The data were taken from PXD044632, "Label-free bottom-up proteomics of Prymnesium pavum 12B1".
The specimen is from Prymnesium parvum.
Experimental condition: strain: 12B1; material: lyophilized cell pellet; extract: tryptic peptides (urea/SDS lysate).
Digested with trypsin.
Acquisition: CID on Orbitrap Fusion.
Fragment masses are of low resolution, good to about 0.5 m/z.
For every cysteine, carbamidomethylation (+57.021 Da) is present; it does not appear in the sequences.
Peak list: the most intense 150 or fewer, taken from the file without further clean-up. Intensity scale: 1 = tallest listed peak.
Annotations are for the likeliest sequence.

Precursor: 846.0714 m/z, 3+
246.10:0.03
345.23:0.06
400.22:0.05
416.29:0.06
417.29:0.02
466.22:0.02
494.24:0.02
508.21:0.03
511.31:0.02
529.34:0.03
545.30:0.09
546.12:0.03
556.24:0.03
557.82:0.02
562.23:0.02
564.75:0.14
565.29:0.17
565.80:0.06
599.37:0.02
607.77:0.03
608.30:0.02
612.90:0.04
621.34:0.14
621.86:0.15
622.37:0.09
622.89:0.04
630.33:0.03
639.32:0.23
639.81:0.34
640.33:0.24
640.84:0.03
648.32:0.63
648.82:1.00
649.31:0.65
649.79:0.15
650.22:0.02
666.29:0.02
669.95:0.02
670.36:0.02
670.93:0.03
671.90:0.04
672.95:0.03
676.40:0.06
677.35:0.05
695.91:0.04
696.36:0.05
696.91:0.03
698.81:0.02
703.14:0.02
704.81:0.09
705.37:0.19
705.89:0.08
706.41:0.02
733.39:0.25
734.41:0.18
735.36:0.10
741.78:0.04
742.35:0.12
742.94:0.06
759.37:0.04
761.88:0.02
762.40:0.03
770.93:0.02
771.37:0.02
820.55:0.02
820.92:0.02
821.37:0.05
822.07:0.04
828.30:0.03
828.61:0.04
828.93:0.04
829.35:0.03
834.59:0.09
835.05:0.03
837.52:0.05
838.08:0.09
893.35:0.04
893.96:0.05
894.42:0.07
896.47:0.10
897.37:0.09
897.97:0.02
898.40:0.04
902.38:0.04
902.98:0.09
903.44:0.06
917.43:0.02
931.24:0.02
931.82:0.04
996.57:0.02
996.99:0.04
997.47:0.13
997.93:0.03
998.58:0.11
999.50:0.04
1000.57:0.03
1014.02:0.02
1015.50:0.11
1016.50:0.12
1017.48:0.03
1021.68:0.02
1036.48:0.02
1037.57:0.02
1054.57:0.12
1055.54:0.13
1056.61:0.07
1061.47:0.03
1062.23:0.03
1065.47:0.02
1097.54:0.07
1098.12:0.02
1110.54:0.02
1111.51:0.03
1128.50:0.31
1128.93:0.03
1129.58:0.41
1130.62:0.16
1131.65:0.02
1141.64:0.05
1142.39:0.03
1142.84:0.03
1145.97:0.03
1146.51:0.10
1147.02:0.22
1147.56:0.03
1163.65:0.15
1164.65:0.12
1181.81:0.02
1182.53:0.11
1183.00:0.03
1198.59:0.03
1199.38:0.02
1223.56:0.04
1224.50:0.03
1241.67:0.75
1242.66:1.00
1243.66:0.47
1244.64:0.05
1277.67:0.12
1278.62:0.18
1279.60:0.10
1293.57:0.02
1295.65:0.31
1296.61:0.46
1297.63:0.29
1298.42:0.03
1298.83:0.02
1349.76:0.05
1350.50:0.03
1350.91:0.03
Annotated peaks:
  246.10 y2+ +AR
  345.23 y3+ +V
  416.29 y4+ +A
  545.30 y5+ +E
  676.40 y6+ +M
  733.39 y7+ +G
  896.47 y8+ +Y
  997.47 y9+ +T
  1054.57 y10+ +G
  1141.64 y11+ +S
  1198.59 y12+ +G
  1295.65 y13+ +P
  648.32 y13++
  704.81 y14++ +I
  1015.50 b9+
  1128.50 b10+ +I
  564.75 b10++
  1241.67 b11+ +I
  621.34 b11++
  742.35 b14++ +PGS
  1146.51 b22++
  1277.67 y13-H2O+
  1278.62 y13-NH3+
  639.32 y13-H2O++
  417.29 y4+ M+1
  546.12 y5+ M+1
  1279.60 y13-NH3+ M+1
Sequence: ETYNAEHAVIIPGSGTYGMEAVAR (confident)
Modifications: none
Precursor error: -5.5 ppm
Intensity explained: 29%
Backbone bonds with an ion: 14 of 23
Source protein: alanine--glyoxylate transaminase (AB1Y20_022854, A0AB34JE10)
Protein positions: 84-107
Species: Prymnesium parvum
Order taken from the database: E1-V9, A23-R24